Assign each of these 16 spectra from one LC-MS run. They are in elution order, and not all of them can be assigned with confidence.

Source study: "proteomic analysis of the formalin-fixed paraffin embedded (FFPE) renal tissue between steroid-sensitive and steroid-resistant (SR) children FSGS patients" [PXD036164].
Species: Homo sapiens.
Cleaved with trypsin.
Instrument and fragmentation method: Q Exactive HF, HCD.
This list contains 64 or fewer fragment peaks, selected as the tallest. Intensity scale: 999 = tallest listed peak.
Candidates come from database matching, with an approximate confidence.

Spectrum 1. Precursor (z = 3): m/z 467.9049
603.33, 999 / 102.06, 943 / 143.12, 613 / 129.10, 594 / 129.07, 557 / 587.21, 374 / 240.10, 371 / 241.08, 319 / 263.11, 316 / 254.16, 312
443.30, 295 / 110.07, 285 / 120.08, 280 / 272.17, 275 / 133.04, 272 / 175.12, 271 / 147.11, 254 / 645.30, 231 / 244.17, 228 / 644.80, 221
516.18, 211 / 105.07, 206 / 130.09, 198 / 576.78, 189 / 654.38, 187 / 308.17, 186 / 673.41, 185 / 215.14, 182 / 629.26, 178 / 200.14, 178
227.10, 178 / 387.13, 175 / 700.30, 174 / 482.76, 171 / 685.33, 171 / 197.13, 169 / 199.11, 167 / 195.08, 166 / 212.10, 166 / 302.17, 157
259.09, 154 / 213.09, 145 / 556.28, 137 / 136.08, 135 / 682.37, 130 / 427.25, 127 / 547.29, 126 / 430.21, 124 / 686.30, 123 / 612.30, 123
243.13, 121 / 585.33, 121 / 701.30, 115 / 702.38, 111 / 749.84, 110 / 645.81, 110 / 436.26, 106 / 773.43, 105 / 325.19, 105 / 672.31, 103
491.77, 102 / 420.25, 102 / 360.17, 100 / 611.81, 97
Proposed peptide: LPEC(cam)EAVC(cam)GK(me)PK
P(correct): 90%
Modified residues: carbamidomethylation on C4, carbamidomethylation on C8 and methylation on K10 | Chemical formula: C59H100N16O19S2 | Precursor error: +9.7 ppm | Share of listed intensity explained: 35% | Cleavages seen: 7 of 11 | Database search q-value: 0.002 | Observed mass: 1400.693 Da | Residues whose order the peaks leave open: P2-E5, G9-K10
Fragment matches: 603.33 is y5, 102.06 is imm E, 129.10 is y1-H2O, 443.30 is y4, 133.04 is imm C(cam), 147.11 is y1, 645.30 is y11^2 iso1, 244.17 is y2, 644.80 is y11^2, 130.09 is y1-NH3, 629.26 is b5, 700.30 is b6, 302.17 is y5^2, 430.21 is y11^3, 773.43 is y7, 672.31 is a6

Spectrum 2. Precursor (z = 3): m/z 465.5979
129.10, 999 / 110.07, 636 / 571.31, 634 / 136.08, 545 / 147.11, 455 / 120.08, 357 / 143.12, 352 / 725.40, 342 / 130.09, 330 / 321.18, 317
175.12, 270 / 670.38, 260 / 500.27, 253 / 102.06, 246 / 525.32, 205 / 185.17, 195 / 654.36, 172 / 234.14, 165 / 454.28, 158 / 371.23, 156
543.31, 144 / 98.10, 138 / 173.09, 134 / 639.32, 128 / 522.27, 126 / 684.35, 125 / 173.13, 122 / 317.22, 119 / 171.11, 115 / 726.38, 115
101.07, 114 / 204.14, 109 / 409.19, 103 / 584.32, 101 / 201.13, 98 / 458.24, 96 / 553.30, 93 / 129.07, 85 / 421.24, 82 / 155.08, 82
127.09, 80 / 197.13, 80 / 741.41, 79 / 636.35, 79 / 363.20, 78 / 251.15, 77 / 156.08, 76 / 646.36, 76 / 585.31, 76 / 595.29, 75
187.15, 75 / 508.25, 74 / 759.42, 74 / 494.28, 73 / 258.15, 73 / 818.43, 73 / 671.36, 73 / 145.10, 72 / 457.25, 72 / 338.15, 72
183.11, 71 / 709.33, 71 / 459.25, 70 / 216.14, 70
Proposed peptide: no peptide assigned
Observed mass: 1393.772 Da

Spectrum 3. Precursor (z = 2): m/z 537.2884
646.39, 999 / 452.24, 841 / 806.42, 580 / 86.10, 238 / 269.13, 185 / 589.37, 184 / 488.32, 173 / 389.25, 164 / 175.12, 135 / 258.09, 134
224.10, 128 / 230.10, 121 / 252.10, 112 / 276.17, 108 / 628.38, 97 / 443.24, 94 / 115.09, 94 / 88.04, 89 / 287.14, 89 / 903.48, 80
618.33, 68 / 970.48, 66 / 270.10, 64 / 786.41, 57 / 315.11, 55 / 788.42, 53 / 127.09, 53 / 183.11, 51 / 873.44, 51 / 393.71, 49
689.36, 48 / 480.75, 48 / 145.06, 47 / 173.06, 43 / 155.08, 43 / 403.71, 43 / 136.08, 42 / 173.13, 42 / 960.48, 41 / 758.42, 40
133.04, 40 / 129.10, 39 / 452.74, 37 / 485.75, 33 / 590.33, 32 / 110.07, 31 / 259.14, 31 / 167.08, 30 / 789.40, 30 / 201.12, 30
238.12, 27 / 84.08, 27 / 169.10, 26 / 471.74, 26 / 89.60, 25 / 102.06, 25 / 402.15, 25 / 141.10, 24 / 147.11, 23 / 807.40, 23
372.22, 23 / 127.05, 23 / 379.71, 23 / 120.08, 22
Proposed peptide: LSSPATLNS(fo)R
P(correct): 25%
Other candidates: LSSPAT(fo)LNSR (confidence 15%); other (confidence 60%)
Observed mass: 1072.562 Da
Fragment matches for the leading candidate: 86.10 is imm L/I, 175.12 is y1, 618.33 is y5, 786.41 is y7, 183.11 is b2-H2O, 873.44 is y8, 393.71 is y7^2, 689.36 is y6, 173.13 is a2, 960.48 is y9, 201.12 is b2, 471.74 is y9-H2O^2

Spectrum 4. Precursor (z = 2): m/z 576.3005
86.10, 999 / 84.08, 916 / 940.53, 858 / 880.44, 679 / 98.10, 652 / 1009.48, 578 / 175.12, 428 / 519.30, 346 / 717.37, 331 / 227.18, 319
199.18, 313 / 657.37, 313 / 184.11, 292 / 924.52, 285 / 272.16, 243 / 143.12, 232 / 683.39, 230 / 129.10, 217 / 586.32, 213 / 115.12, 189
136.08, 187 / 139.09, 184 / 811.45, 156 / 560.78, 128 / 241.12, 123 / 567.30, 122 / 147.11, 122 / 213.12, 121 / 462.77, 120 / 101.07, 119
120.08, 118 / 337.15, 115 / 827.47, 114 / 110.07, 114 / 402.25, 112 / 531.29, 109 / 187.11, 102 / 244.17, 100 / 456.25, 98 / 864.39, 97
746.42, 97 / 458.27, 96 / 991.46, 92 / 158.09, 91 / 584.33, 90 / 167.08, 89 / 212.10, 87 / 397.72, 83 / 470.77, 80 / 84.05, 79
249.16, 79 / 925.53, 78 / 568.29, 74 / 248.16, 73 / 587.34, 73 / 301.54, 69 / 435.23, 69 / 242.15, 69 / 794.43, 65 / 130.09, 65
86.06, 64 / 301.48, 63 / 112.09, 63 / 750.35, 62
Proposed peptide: K(me)EYWENLR
P(correct): 90%
Modified residues: methylation on K1 | Chemical formula: C53H78N14O15 | Precursor error: +8.1 ppm | Share of listed intensity explained: 36% | Cleavages seen: 7 of 7 | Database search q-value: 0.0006 | Observed mass: 1150.586 Da | Residues whose order the peaks leave open: none
Fragment matches: 86.10 is imm L/I, 880.44 is y6, 1009.48 is y7, 175.12 is y1, 717.37 is y5, 272.16 is b2, 115.12 is a1, 136.08 is imm Y, 567.30 is parent-H2O^2, 402.25 is y3, 531.29 is y4, 244.17 is a2, 864.39 is b6, 991.46 is y7-H2O, 158.09 is y1-NH3, 84.05 is imm E-H2O, 435.23 is b3, 112.09 is imm R-NH3, 750.35 is b5

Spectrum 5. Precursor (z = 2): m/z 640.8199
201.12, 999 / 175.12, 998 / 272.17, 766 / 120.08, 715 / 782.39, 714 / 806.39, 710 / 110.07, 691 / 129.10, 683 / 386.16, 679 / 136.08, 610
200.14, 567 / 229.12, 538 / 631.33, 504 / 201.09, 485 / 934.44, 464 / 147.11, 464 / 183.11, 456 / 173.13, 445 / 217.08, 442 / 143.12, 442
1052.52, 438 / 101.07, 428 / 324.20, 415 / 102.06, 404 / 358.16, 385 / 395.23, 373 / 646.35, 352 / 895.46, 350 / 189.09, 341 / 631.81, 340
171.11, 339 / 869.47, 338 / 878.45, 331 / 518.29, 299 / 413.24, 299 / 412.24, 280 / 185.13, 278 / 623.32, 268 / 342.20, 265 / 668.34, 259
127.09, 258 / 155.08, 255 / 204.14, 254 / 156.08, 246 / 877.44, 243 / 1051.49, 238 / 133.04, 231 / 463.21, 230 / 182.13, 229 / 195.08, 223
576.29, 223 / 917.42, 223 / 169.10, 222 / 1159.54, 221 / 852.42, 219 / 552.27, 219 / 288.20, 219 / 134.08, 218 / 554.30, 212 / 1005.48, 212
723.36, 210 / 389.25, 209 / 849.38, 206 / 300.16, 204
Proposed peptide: (fo)-EDLLNNAAHAGK
P(correct): 75%
Other candidates: other (confidence 25%)
Observed mass: 1279.625 Da
Fragment matches: 782.39 is y8, 110.07 is imm H, 129.10 is y1-H2O, 386.16 is b3, 147.11 is y1, 102.06 is imm E, 358.16 is a3, 895.46 is y9, 631.81 is parent-H2O^2, 878.45 is y9-NH3, 668.34 is y7, 204.14 is y2, 554.30 is y6

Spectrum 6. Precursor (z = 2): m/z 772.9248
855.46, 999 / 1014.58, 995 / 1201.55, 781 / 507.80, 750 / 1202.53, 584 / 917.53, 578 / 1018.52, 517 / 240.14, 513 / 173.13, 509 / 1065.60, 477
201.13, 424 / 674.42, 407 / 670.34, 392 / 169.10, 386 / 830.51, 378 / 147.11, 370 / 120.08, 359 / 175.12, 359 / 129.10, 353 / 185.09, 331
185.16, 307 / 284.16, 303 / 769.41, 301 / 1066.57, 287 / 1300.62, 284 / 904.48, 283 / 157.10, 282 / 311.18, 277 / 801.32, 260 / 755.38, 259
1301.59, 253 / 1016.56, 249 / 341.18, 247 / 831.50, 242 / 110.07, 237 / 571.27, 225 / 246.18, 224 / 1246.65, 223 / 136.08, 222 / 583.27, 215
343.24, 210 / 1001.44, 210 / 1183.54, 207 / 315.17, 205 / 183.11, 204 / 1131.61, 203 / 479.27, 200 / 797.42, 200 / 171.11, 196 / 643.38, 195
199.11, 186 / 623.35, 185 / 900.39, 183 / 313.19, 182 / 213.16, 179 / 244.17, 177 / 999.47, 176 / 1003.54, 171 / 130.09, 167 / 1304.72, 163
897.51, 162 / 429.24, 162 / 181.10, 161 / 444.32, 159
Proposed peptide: LVNSLYPDGSK(fo)PVK
P(correct): 85%
Other candidates: other (confidence 15%)
Modified residues: formylation on K11 | Chemical formula: C70H113N17O22 | Precursor error: +6.8 ppm | Share of listed intensity explained: 21% | Cleavages seen: 8 of 13 | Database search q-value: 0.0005 | Observed mass: 1543.835 Da | Residues whose order the peaks leave open: L1-V2, N3-S4, P7-D8, G9-K11
Fragment matches: 855.46 is y8, 1018.52 is y9, 147.11 is y1, 129.10 is y1-H2O, 185.16 is a2, 769.41 is b7-H2O, 246.18 is y2, 136.08 is imm Y, 343.24 is y3, 1131.61 is y10, 643.38 is y6, 213.16 is b2, 130.09 is y1-NH3

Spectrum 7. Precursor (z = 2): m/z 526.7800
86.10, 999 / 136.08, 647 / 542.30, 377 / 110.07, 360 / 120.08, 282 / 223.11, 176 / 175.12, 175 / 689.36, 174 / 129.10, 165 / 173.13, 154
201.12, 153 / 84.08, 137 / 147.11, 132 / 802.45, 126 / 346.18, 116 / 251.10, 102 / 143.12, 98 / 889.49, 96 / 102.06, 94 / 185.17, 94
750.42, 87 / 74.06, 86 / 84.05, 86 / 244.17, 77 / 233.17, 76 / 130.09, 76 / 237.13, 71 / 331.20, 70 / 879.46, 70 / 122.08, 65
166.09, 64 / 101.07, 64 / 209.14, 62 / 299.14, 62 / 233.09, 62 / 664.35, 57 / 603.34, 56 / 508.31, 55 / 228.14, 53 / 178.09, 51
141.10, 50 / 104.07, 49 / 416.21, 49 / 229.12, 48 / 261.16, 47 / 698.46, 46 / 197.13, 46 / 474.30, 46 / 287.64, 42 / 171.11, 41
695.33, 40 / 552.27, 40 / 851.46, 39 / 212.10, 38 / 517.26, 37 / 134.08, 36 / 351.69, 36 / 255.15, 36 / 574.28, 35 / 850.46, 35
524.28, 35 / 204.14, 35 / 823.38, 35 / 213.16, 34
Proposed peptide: YSLFPNSPK
P(correct): 99%
Modified residues: none | Chemical formula: C50H73N11O14 | Precursor error: +11.0 ppm | Share of listed intensity explained: 61% | Cleavages seen: 7 of 8 | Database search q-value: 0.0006 | Observed mass: 1051.545 Da | Cleavage: one end was not made by the enzyme | Residues whose order the peaks leave open: P5-N6
Fragment matches: 86.10 is imm L/I, 136.08 is imm Y, 542.30 is y5, 120.08 is imm F, 223.11 is a2, 689.36 is y6, 129.10 is y1-H2O, 173.13 is int SL-CO, 201.12 is int SL, 84.08 is imm K-NH3, 147.11 is y1, 802.45 is y7, 346.18 is b3-H2O, 251.10 is b2, 889.49 is y8, 244.17 is y2, 130.09 is y1-NH3, 331.20 is y3, 299.14 is int PNS, 233.09 is b2-H2O, 212.10 is int PN, 524.28 is y5-H2O

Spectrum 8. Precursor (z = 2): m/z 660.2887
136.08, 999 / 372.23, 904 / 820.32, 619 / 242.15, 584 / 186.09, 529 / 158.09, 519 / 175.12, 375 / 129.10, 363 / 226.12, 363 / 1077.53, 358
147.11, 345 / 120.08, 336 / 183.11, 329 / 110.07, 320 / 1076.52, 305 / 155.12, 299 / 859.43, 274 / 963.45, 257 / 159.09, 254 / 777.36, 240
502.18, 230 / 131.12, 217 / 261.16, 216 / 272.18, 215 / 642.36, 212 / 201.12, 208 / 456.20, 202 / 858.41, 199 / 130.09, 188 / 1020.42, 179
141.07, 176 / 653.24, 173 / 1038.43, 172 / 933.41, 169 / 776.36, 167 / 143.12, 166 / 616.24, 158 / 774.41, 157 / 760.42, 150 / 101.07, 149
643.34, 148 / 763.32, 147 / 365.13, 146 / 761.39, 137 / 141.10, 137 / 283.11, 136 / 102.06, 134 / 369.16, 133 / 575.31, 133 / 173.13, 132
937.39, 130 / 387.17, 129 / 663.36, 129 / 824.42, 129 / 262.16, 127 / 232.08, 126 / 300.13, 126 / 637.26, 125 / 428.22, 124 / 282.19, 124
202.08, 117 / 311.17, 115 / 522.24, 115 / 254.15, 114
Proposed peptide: NANSLGGGFHC(cam)W
P(correct): 99%
Modified residues: carbamidomethylation on C11 | Chemical formula: C57H78N18O17S | Precursor error: +8.7 ppm | Share of listed intensity explained: 23% | Cleavages seen: 6 of 11 | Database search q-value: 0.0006 | Observed mass: 1318.563 Da | Cleavage: one end was not made by the enzyme | Residues whose order the peaks leave open: N1-A2, G6-F9, C11-W12
Fragment matches: 820.32 is y7, 186.09 is b2, 158.09 is a2, 120.08 is imm F, 110.07 is imm H, 159.09 is imm W, 502.18 is y3, 1020.42 is y9, 933.41 is y8, 365.13 is y2, 283.11 is b3-NH3, 300.13 is b3

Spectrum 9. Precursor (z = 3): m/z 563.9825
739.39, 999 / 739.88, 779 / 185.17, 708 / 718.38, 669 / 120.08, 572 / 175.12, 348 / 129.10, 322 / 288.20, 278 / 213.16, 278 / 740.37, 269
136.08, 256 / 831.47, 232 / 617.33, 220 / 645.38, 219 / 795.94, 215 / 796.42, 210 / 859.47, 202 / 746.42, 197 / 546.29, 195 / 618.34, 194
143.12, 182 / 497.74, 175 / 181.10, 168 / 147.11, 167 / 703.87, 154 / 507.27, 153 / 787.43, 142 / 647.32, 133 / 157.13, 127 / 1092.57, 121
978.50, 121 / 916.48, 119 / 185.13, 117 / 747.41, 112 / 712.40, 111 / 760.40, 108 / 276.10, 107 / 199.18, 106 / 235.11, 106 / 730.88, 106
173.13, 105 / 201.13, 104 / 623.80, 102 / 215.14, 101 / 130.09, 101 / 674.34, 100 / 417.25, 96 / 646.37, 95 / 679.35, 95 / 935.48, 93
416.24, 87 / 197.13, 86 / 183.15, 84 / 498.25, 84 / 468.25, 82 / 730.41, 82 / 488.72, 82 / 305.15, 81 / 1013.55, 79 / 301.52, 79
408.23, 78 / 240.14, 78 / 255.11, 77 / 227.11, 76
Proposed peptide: VLAGDK(me)NFITAEELR
P(correct): 70%
Other candidates: VLAGD(me)KNFITAEELR (confidence 15%)
Observed mass: 1688.926 Da
Fragment matches for the leading candidate: 739.39 is y13^2, 185.17 is a2, 718.38 is y6, 120.08 is imm F, 175.12 is y1, 288.20 is y2, 213.16 is b2, 831.47 is a8, 617.33 is y5, 795.94 is y14^2, 859.47 is b8, 546.29 is y4, 703.87 is y12^2, 787.43 is y14-NH3^2, 157.13 is int LA-CO, 1092.57 is y9, 185.13 is int LA, 712.40 is b7, 730.88 is y13-NH3^2, 215.14 is int IT, 417.25 is y3, 197.13 is int IT-H2O

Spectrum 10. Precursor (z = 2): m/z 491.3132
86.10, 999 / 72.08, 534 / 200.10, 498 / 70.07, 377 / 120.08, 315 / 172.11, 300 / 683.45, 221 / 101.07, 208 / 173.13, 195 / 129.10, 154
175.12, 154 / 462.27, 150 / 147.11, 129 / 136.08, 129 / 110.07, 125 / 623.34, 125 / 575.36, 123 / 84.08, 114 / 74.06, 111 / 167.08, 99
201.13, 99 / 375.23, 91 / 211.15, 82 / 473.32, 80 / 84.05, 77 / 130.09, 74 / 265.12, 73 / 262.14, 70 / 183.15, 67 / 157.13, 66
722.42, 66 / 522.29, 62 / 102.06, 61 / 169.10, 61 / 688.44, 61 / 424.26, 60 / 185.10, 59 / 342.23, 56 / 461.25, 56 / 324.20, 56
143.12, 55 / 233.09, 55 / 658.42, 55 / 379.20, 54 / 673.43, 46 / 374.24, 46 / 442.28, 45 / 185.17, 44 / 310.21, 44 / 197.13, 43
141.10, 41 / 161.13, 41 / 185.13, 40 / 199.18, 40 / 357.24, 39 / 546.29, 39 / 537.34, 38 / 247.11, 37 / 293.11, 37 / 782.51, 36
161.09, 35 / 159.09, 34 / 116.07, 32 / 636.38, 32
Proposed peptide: (cam)-AAVPIVNLK
P(correct): 45%
Other candidates: other (confidence 55%)
Observed mass: 980.612 Da
Fragment matches: 86.10 is imm L/I, 72.08 is imm V, 200.10 is b2, 70.07 is imm P, 172.11 is a2, 683.45 is y6, 101.07 is a1, 129.10 is y1-H2O, 147.11 is y1, 84.08 is imm K-NH3, 211.15 is int PI, 130.09 is y1-NH3, 183.15 is int PI-CO, 722.42 is b7, 424.26 is int PIVN, 342.23 is y6^2, 374.24 is y3, 310.21 is int VPI, 197.13 is int VP, 537.34 is int PIVNL, 782.51 is y7

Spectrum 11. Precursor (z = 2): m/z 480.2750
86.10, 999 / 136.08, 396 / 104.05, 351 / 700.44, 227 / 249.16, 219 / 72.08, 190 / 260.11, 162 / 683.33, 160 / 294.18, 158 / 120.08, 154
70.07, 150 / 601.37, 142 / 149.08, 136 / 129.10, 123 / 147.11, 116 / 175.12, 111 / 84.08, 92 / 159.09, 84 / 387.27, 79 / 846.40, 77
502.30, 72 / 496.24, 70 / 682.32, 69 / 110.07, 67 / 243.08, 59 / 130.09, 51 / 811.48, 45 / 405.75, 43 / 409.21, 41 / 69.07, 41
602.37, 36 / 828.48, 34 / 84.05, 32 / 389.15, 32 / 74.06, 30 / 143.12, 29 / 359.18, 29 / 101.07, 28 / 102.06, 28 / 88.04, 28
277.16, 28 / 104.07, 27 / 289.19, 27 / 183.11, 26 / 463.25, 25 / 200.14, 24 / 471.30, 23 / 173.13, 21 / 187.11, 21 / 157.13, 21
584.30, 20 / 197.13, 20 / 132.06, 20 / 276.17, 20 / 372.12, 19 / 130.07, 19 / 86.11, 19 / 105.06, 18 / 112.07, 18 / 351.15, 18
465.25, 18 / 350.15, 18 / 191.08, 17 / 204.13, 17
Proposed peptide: MQVVDLVR
P(correct): 99%
Modified residues: none | Chemical formula: C41H74N12O12S | Precursor error: +8.8 ppm | Share of listed intensity explained: 48% | Cleavages seen: 5 of 7 | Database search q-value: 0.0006 | Observed mass: 958.535 Da | Cleavage: one end was not made by the enzyme | Residues whose order the peaks leave open: M1-Q2, L6-V7
Fragment matches: 86.10 is imm L/I, 104.05 is imm M, 700.44 is y6, 72.08 is imm V, 260.11 is b2, 601.37 is y5, 175.12 is y1, 387.27 is y3, 502.30 is y4, 243.08 is b2-NH3, 811.48 is y7-NH3, 405.75 is y7-H2O^2, 84.05 is imm Q-NH3, 359.18 is b3, 101.07 is imm Q, 88.04 is imm D, 105.06 is imm M iso1

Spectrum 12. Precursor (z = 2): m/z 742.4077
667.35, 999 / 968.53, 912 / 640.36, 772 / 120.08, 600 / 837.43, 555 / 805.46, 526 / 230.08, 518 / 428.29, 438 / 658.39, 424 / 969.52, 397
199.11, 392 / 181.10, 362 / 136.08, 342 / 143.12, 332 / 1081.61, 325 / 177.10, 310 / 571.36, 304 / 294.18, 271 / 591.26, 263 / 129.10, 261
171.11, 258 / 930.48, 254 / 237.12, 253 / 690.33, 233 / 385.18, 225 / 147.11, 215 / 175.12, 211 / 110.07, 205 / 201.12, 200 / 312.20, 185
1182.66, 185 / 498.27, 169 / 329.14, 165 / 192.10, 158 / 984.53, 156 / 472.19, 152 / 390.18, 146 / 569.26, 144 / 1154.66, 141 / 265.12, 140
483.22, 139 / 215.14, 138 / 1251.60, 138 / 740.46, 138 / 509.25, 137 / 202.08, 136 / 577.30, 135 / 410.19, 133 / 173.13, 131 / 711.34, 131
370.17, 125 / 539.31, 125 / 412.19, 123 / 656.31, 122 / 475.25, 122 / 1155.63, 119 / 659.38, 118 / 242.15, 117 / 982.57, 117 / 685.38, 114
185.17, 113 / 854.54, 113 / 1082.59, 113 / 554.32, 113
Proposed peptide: GFPTIYFSPANK(me)K
P(correct): 85%
Other candidates: other (confidence 15%)
Modified residues: methylation on K12 | Chemical formula: C72H106N16O18 | Precursor error: +9.3 ppm | Share of listed intensity explained: 34% | Cleavages seen: 8 of 12 | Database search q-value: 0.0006 | Observed mass: 1482.801 Da | Residues whose order the peaks leave open: G1-F2, P9-K12
Fragment matches: 968.53 is y8, 640.36 is y11^2, 120.08 is imm F, 805.46 is y7, 658.39 is y6, 136.08 is imm Y, 1081.61 is y9, 177.10 is a2, 571.36 is y5, 129.10 is y1-H2O, 147.11 is y1, 1182.66 is y10, 370.17 is int SPAN, 475.25 is int PTIY

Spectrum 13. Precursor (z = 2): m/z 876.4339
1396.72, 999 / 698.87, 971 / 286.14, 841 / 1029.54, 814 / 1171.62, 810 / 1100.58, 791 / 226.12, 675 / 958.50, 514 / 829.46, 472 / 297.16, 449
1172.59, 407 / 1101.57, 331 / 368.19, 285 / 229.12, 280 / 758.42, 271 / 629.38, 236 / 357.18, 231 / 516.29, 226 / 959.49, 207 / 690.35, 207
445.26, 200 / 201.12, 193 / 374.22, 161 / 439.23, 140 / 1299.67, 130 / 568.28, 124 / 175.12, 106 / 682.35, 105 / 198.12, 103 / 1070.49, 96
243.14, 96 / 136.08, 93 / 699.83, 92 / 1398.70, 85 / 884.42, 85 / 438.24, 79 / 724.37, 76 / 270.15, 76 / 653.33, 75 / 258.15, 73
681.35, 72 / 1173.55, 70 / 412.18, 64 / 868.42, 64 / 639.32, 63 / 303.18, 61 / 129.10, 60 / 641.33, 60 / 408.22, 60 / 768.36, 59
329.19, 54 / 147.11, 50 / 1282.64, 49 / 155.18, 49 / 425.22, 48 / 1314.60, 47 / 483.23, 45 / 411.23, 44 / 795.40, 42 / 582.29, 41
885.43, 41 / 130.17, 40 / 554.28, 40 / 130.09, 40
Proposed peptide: not identified
Observed mass: 1750.853 Da

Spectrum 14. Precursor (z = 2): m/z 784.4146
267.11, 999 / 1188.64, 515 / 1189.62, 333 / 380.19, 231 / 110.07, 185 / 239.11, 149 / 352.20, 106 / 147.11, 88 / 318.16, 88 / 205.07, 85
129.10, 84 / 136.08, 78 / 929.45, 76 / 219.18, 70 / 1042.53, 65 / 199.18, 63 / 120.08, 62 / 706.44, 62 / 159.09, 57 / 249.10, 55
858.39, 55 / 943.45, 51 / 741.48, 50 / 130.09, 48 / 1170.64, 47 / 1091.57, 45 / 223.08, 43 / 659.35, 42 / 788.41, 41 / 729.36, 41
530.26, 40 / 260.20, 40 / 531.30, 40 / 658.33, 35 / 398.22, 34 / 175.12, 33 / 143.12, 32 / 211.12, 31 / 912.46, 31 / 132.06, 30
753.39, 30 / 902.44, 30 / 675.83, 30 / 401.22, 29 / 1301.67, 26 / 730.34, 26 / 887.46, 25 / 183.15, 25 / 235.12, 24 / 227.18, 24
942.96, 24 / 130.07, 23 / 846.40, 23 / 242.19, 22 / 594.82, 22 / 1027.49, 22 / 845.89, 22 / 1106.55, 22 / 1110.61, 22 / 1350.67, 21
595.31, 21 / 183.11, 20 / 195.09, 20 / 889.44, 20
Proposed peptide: (fo)-THLPGFVEQAEALK
P(correct): 90%
Modified residues: formylation on the N-terminus | Chemical formula: C71H110N18O22 | Precursor error: +6.7 ppm | Share of listed intensity explained: 58% | Cleavages seen: 7 of 13 | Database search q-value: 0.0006 | Observed mass: 1566.815 Da | Residues whose order the peaks leave open: T1-H2, G5-V7, E8-Q9, A10-A12
Fragment matches: 267.11 is b2, 1188.64 is y11, 380.19 is b3, 110.07 is imm H, 239.11 is a2, 352.20 is a3, 147.11 is y1, 129.10 is y1-H2O, 120.08 is imm F, 249.10 is b2-H2O, 130.09 is y1-NH3, 1170.64 is y11-H2O, 1091.57 is y10, 788.41 is y7, 530.26 is int PGFVE, 260.20 is y2, 531.30 is y5, 401.22 is int PGFV, 594.82 is y11^2

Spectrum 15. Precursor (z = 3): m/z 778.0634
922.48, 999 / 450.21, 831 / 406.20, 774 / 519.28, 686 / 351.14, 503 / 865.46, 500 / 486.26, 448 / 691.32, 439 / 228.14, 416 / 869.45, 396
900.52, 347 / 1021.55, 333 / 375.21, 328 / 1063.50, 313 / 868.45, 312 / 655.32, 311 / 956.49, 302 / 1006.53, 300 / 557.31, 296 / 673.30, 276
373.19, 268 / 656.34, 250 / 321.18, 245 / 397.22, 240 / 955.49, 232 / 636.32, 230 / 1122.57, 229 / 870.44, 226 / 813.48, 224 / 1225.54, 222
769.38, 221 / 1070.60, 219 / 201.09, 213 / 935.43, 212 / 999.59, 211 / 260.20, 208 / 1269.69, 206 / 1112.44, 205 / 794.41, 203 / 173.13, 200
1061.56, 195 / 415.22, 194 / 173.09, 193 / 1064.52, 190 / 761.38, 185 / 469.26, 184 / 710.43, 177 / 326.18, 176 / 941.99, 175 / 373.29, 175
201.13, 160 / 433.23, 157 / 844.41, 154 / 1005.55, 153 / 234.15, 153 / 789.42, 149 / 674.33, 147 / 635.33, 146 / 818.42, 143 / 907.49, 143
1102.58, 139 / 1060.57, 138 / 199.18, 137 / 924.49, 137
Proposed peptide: (fo)-GQHVPGSPFQFTVGPLGEGGAHK
P(correct): 80%
Other candidates: other (confidence 20%)
Observed mass: 2331.168 Da
Fragment matches: 922.48 is y10, 450.21 is b4, 351.14 is b3, 865.46 is y9, 691.32 is b7, 1021.55 is y11, 1063.50 is b10, 655.32 is y7, 673.30 is b7-H2O, 373.19 is int PFQ, 1122.57 is y12, 935.43 is b9, 469.26 is y5, 941.99 is y19^2, 433.23 is y9^2, 635.33 is y13^2

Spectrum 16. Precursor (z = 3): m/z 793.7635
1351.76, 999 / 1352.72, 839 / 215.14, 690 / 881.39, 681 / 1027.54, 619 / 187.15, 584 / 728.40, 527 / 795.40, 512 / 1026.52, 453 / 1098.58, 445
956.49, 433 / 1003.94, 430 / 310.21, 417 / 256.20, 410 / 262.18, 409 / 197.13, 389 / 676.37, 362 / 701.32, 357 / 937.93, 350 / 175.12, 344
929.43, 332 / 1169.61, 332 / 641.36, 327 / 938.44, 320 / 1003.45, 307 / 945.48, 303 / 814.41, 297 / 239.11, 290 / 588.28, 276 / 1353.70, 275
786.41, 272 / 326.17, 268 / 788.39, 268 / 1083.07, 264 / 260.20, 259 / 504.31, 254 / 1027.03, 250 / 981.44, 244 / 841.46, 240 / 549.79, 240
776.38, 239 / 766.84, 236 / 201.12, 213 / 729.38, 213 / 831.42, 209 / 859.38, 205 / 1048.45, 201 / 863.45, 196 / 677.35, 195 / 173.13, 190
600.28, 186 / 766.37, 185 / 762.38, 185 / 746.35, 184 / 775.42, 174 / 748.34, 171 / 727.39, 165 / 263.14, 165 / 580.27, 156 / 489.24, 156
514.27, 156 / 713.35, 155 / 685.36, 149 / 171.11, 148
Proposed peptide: LTLYDIAHTPGVAADLSHIETK(me)
P(correct): 35%
Other candidates: other (confidence 65%)
Observed mass: 2378.269 Da
Fragment matches: 1352.72 is b13, 215.14 is b2, 1027.54 is y9, 187.15 is a2, 728.40 is y6, 1026.52 is y19^2, 1098.58 is y10, 956.49 is y8, 310.21 is b3-H2O, 262.18 is y2, 197.13 is b2-H2O, 676.37 is y13^2, 641.36 is y5, 786.41 is y15-H2O^2, 1083.07 is y20^2, 504.31 is y4, 549.79 is y10^2, 514.27 is y9^2